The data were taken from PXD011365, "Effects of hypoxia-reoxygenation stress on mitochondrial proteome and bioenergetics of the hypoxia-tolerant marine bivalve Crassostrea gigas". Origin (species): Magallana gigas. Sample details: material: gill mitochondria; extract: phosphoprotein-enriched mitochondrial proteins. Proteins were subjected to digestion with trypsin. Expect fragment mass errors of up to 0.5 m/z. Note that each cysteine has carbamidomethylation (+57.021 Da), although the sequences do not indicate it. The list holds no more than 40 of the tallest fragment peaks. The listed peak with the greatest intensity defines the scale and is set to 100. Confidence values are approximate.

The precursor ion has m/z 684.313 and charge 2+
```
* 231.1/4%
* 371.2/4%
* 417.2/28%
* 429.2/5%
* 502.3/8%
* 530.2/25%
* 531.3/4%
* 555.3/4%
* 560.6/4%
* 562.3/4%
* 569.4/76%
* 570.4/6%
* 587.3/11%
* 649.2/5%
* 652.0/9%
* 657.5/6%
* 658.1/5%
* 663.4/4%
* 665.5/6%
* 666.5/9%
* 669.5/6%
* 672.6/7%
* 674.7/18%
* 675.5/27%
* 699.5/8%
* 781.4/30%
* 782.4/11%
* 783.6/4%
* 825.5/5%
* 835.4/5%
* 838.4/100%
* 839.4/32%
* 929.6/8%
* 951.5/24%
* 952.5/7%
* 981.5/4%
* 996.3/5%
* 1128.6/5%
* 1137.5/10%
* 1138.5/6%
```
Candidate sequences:
1) TEWIGPYSDGSR 0.90
Molecular formula: C60H86N16O21
Calculated mass: 1366.6153 Da
Explained intensity: 73%
Bonds covered: 4 of 11
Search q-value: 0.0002
Observed mass: 1366.611 Da
Residues whose order the peaks leave open: T1-E2, P6-R12
Fragment assignments: 838.4 [y8] | 569.4 [y10 2+] | 839.4 [y8 M+1] | 781.4 [y7] | 417.2 [b3] | 675.5 [prec-H2O 2+] | 530.2 [b4] | 951.5 [y9] | 587.3 [b5] | 782.4 [y7 M+1] | 1137.5 [y10] | 502.3 [a4] | 952.5 [y9 M+1] | 1138.5 [y10 M+1] | 231.1 [b2] | 531.3 [b4 M+1]